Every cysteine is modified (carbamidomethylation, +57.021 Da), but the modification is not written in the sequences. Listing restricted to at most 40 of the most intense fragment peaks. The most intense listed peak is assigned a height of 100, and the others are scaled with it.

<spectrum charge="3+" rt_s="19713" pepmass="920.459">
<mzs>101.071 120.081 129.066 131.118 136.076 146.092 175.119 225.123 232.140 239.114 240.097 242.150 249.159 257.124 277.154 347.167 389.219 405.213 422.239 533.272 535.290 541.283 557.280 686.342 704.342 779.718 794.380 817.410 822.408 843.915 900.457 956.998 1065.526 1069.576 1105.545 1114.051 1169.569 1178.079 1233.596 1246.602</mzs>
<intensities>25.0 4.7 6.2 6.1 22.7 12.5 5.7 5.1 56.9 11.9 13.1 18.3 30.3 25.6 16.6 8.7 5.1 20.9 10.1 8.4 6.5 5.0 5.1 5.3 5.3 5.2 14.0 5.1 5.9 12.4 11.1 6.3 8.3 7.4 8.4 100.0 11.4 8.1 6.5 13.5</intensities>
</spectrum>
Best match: YLQQPGCLLVGTNMDNRLPLEN[Deamidated]GR
Conf.: 99%
Modifications: deamidation on N22
Formula: C117H191N35O38S2
Share of listed intensity explained: 80%
Bonds covered: 13 of 23
Source protein: Glycerol-3-phosphate phosphatase (PGP, A6NDG6)
Residues: 187-210
Species: Homo sapiens
Assigned peaks: 101.071 = imm(Q), 136.076 = imm(Y), 175.119 = y1, 232.140 = y2, 242.150 = internal-LQ, 249.159 = a2, 257.124 = internal-QQ, 277.154 = b2, 347.167 = y3, 405.213 = b3, 533.272 = b4, 535.290 = y9^2, 541.283 = internal-PGCLL, 686.342 = y6, 794.380 = y14^2, 843.915 = y15^2, 900.457 = y16^2, 956.998 = y17^2, 1065.526 = y19^2, 1069.576 = y9, 1105.545 = y20-17^2, 1114.051 = y20^2, 1169.569 = y21-17^2, 1178.079 = y21^2, 1233.596 = y22-17^2

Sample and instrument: The sample is from Homo sapiens. Protein digestion was performed with trypsin. Dissociation method: HCD.